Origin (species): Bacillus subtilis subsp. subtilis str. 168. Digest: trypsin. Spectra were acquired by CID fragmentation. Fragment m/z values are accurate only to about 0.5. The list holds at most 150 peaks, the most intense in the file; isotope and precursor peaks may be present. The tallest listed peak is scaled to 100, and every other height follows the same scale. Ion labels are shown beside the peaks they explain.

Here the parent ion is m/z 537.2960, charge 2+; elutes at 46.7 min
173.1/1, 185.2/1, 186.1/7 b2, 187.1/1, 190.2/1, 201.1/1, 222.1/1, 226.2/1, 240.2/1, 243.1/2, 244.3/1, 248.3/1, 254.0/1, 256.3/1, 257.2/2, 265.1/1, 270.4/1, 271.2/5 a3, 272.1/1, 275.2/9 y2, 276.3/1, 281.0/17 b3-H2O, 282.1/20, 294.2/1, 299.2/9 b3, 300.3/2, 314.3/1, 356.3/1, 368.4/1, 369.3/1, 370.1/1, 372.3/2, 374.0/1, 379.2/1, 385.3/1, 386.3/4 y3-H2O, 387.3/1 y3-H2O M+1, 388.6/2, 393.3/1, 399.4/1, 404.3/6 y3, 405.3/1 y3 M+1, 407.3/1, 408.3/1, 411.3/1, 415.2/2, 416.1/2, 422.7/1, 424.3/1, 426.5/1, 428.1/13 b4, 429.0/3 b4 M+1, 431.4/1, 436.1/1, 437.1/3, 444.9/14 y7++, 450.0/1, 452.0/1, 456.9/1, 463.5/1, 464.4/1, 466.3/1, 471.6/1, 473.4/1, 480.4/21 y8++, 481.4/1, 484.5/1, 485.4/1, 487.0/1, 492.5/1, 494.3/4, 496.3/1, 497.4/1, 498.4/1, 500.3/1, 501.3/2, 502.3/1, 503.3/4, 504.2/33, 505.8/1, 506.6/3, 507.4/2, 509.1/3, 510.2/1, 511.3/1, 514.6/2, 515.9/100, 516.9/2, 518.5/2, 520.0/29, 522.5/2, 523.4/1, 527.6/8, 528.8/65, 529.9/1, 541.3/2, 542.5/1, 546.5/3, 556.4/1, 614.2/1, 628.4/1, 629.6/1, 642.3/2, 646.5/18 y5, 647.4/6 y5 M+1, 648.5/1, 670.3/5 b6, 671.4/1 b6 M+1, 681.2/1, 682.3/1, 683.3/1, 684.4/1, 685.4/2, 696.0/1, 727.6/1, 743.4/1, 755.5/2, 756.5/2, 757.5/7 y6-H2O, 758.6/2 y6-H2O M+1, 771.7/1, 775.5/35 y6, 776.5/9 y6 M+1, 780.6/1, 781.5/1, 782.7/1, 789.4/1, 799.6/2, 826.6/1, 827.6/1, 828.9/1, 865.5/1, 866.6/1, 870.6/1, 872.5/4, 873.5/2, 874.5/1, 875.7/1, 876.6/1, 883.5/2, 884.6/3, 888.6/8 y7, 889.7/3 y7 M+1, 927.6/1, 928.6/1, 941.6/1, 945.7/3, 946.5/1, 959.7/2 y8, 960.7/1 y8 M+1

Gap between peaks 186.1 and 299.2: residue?
The separation is 113.1, consistent with leucine or isoleucine (L/I) at residue mass 113.1.

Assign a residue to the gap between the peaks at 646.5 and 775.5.
That is a gap of 129.0, so it matches glutamate (E) (residue mass 129.0).

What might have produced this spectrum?
[+43.0058]-AAIELEEKK (probable, 85%)

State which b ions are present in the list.
b2, b3, b4 and b6.

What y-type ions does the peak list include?
y2, y3, y5, y6, y7 and y8.

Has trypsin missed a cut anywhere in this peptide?
Yes; the enzyme missed 1, after K8.

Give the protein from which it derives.
SPbeta prophage-derived stress response protein SCP1 (yorD, P68575), residues 66 to 74.